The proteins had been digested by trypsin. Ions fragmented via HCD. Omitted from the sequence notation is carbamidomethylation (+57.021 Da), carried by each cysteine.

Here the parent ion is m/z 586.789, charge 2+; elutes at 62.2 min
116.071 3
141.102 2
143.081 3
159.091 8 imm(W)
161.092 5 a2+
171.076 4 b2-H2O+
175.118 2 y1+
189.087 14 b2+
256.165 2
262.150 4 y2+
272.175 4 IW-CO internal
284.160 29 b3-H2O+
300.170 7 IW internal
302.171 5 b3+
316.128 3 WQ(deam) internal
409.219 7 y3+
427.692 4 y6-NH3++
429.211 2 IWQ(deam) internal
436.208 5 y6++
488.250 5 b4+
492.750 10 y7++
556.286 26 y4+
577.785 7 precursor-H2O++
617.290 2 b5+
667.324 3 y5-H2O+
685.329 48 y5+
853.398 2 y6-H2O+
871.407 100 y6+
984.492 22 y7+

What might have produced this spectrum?
STIWQ(deam)FFSR
Confidence in the match: almost certain, 99%

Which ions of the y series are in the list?
y1, y2, y3, y4, y5, y6 and y7.